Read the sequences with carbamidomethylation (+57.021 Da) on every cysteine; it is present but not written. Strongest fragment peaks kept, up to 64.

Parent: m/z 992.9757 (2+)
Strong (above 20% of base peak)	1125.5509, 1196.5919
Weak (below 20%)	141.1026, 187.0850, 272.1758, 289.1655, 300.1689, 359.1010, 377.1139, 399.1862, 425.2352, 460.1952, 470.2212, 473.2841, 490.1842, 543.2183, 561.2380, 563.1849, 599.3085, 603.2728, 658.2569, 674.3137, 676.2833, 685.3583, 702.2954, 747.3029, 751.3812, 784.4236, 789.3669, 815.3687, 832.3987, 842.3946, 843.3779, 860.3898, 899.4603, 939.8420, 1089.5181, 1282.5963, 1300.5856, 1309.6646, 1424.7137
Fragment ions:
272.1758 → a2
289.1655 → y2
300.1689 → b2
359.1010 → int. CTD-H2O
377.1139 → int. CTD
460.1952 → b3
473.2841 → y4
561.2380 → b4
658.2569 → b5-H2O
676.2833 → b5
685.3583 → y6
784.4236 → y7
789.3669 → b6
832.3987 → a7
842.3946 → b7-H2O
843.3779 → y15++
860.3898 → b7
899.4603 → y8
1125.5509 → y10
1196.5919 → y11
1282.5963 → b11-H2O
1300.5856 → b11
1309.6646 → y12
1424.7137 → y13
Top hit: LWCTDLAPEDVPDALNR (99%)
Monoisotopic mass: 1983.9360 Da; Matched intensity: 84%; Backbone bonds with an ion: 11 of 16; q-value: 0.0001; Protein match: Aldo-keto reductase family 4 member like (CEY00_Acc16837, A0A2R6QKD3); Location: 82-98; Observed mass: 1983.937 Da; Stretches of unproven order: L1-W2, P8-E9, P12-D13, A14-L15, N16-R17

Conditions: The origin of the sample is Actinidia chinensis. Recorded for this sample: material: extracellular vesicles from pollen; treatment: germinated pollen; medium: germination medium (10% sucrose, boric acid, calcium nitrate). The proteins underwent trypsin digestion. The mass spectrometer was TripleTOF 6600.